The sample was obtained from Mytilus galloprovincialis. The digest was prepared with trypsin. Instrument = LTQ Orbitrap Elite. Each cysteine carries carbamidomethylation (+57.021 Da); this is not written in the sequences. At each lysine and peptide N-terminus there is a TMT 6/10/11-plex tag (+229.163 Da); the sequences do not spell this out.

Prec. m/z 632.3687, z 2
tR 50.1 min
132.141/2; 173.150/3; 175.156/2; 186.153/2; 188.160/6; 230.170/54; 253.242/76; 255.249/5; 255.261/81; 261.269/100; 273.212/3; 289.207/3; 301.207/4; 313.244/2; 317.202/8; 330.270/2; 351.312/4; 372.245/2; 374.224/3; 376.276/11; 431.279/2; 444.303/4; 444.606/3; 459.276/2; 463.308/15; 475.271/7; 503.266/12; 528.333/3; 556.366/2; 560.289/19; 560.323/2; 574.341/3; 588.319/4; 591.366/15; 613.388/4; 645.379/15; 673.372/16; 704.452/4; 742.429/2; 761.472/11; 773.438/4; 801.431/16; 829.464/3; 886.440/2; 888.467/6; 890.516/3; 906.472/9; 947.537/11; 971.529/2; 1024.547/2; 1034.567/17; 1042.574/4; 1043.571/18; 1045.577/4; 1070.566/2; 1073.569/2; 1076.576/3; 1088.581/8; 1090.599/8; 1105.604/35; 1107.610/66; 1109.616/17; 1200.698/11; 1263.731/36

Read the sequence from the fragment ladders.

Neutral mass 1262.723 Da (precursor m/z 632.3687, 2+).

Here is the y series, read from the C-terminus and starting from water plus a proton (19.018):
y1 376.276: +357.258 = K(+229.16)
y2 463.308: +87.032 = S
y3 591.366: +128.058 = Q
y4 704.452: +113.086 = L/I
y5 761.472: +57.020 = G
y6 890.516: +129.044 = E
y7 947.537: +57.021 = G
Delta (MH+ - last y): 316.19 = S with the terminal +229.16

For the b series, read from the N-terminus and start from a proton (1.007):
b1 317.202: +316.195 = S with the terminal +229.16
b2 374.224: +57.022 = G
b3 503.266: +129.042 = E
b4 560.289: +57.023 = G
b5 673.372: +113.083 = L/I
b6 801.431: +128.059 = Q
b7 888.467: +87.036 = S
Interval from the last b ion to the full peptide (MH+ less H2O): 357.25 = K(+229.16)

Matched to SGEGIQSK, 1262.724 Da calc. The steps do not tell L from I, so the letters chosen there are not shown by the ladders.

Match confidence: 99%
Peak assignments: y1 376.28 | y2 463.31 | y3 591.37 | y4 704.45 | y5 761.47 | y6 890.52 | y7 947.54 | b1 317.20 | b2 374.22 | b3 503.27 | b4 560.29 | b5 673.37 | b6 801.43 | b7 888.47 | y3-NH3 574.34 | a1 289.21 | a3 475.27 | a5 645.38 | a6 773.44 | prec 1263.73 | tag ion 230.17